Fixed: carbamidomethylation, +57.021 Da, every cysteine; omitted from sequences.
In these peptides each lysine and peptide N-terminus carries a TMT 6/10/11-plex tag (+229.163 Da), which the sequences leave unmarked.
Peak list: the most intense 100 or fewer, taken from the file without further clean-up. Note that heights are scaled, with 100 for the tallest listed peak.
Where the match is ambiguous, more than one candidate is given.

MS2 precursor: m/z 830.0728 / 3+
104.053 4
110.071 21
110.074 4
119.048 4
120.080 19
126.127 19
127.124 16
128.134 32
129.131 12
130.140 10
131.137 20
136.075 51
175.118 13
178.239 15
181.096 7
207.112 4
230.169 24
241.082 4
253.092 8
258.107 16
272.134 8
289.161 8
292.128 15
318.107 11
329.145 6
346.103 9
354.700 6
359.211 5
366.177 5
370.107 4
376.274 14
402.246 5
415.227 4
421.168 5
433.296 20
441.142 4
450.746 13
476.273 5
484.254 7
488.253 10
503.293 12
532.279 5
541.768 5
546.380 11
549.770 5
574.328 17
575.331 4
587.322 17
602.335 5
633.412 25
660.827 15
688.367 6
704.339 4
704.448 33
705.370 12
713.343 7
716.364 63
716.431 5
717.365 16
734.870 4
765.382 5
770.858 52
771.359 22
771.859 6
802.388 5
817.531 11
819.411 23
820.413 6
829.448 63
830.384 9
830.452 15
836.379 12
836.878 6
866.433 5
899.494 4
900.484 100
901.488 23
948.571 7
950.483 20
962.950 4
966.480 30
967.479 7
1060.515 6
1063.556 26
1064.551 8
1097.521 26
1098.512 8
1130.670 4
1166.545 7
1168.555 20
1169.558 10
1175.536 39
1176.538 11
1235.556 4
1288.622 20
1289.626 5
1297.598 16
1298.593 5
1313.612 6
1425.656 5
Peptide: EEVELAYQEAMFNMATLNR
ID confidence: very strong, 99%
PTMs: only the fixed ones; Elemental formula: C105[13C]4H171N26[15N]O35S2; Share of listed intensity explained: 54%; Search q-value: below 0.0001; Protein: selenide, water dikinase (SEPHS2, A0ABI8A8V6); Protein positions: 229-247; Protein's organism: Felis catus; Observed mass: 2487.197 Da
Marked peaks:
y1: 175.12
y2: 289.16
y3: 402.25
y4: 503.29
y5: 574.33
y6: 705.37
y7: 819.41
y8: 966.48
y9: 1097.52
y10: 1168.56
y11: 1297.60
y12: 1425.66
b1: 359.21
b2: 488.25
b3: 587.32
b4: 716.36
b6: 900.48
b7: 1063.56
y2-NH3: 272.13
y7-NH3: 802.39
a4: 688.37
int QE: 258.11
int YQ: 292.13
int QEA: 329.15
int YQE: 421.17
imm. M: 104.05
imm. F: 120.08
imm. Y: 136.08
whole tag: 230.17
reporter ion: 126.13
reporter ion: 127.12
reporter ion: 128.13
reporter ion: 129.13
reporter ion: 130.14
reporter ion: 131.14
y5 13C: 575.33
b4 13C: 717.37
y7 13C: 820.41
b6 13C: 901.49
y8 13C: 967.48
b7 13C: 1064.55
y10 13C: 1169.56
y11 13C: 1298.59

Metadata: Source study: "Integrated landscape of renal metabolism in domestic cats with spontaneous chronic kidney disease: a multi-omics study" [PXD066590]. Organism(s): Felis catus. Sample conditions: material: kidney cortex. Proteolysis: trypsin. Spectra from Orbitrap Fusion Lumos.